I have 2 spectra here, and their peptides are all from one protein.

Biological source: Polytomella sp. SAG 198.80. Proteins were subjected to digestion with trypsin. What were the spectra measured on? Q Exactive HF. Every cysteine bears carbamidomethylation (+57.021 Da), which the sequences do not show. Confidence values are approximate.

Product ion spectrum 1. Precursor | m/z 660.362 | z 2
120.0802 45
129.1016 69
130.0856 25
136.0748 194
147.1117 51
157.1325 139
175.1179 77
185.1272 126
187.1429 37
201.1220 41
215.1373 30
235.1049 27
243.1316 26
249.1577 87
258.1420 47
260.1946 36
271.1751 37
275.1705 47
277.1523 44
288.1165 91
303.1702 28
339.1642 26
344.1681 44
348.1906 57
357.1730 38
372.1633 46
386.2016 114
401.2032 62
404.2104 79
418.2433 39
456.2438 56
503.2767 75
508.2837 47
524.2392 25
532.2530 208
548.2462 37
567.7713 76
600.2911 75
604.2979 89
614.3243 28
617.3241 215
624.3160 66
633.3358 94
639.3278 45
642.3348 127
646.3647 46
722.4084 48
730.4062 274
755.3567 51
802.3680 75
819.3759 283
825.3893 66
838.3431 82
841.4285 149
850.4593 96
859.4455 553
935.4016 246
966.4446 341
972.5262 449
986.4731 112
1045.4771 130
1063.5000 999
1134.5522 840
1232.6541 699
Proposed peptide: ALYLELNVEQK
Est. probability: 99%
Fragment matches:
* 129.10 = y1-18
* 130.09 = y1-17
* 136.07 = immonium Y
* 147.11 = y1
* 157.13 = a2
* 185.13 = b2
* 258.14 = y2-17
* 275.17 = y2
* 339.16 = internal ELN-18
* 348.19 = b3
* 357.17 = internal ELN
* 386.20 = y3-18
* 404.21 = y3
* 456.24 = internal ELNV
* 503.28 = y4
* 600.29 = y5-17
* 617.32 = y5
* 730.41 = y6
* 841.43 = y7-18
* 859.45 = y7
* 972.53 = y8

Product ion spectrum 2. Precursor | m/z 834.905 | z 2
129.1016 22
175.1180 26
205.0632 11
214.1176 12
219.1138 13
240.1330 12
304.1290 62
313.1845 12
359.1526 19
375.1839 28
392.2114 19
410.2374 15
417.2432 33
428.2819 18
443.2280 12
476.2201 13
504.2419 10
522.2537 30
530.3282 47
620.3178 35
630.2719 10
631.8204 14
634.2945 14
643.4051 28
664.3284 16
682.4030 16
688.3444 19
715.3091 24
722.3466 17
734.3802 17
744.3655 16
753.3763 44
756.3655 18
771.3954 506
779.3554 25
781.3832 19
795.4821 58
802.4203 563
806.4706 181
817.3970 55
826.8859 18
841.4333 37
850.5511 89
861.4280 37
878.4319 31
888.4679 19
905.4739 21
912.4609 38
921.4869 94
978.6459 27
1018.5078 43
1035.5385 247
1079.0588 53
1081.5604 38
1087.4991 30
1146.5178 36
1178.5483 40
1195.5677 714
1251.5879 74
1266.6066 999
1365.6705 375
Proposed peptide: VGM(+15.99)VACNDYLLLER
Est. probability: 99%
Fragment matches:
* 129.10 = a2
* 175.12 = y1
* 205.06 = internal GM(+15.99)
* 240.13 = b3-64
* 304.13 = b3
* 410.24 = b5-64
* 417.24 = y3
* 530.33 = y4
* 643.41 = y5
* 806.47 = y6
* 921.49 = y7
* 1018.51 = y8-17
* 1035.54 = y8
* 1178.55 = y9-17
* 1195.57 = y9
* 1266.61 = y10
* 1365.67 = y11

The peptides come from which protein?
Farnesyl diphosphate synthase (PPAR00522_LOCUS9153, A0A7S0UVJ1, Polytomella parva).

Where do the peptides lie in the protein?
VGMVACNDYLLLER (125-138), ALYLELNVEQK (304-314).

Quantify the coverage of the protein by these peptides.
25 of 353 residues, which is 7%.